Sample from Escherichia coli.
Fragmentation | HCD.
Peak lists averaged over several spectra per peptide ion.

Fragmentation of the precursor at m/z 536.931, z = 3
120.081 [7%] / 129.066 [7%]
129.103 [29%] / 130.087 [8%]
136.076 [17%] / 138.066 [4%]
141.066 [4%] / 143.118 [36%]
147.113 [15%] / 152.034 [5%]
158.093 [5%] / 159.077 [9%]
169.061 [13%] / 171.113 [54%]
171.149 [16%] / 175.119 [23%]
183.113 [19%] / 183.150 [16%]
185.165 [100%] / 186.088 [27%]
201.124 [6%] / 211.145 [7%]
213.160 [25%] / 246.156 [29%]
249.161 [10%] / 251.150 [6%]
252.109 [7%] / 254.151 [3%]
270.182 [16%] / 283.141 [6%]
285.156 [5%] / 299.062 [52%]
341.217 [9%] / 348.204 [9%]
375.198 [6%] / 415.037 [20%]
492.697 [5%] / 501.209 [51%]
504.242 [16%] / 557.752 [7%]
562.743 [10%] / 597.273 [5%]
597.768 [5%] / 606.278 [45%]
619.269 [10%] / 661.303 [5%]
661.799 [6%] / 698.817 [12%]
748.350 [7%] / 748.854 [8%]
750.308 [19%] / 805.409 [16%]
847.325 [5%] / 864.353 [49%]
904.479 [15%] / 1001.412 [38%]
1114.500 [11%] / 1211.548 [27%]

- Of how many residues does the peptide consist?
  14 residues long.

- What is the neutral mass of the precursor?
  1607.771 Da, where the mass equals 3 times (m/z − 1.00728).

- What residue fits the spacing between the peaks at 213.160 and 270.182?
  The residue mass of glycine (G) is 57.021, which matches the gap of 57.022.

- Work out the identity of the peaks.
  y1 +R 175.12
y2 +A 246.16
y3 +E 375.20
y4 +E 504.24
y5 +D 619.27
y6 +M 750.31
y7 +N 864.35
y8 +H 1001.41
y8++ 501.21
y9 +L 1114.50
y9++ 557.75
y10 +P 1211.55
y10++ 606.28
y12++ +GQ 698.82
y13++ +V 748.35
b2 +LV 213.16
b3 +G 270.18
y1-NH3 158.09
y7-NH3 847.33
y8-NH3++ 492.70
y10-H2O++ 597.27
y10-NH3++ 597.77
y11-H2O++ 661.30
y11-NH3++ 661.80
a2 185.17
int(PL-CO) 183.15
int(GQ) 186.09
int(PL) 211.15
int(LH) 251.15
int(HN) 252.11
int(GQP) 283.14
int(VGQ) 285.16
int(PLH) 348.20
y13++ isotope 748.85

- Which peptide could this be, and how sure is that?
  LVGQPLHNMDEEAR
Chance of being right: 99%

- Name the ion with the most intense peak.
  The ion a2 accounts for m/z 185.165: the first 2 residues (LV), charge 1+, minus CO.

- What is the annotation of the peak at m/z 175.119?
  Ion y1 is the peak at m/z 175.119: the last residue (R), charge 1+.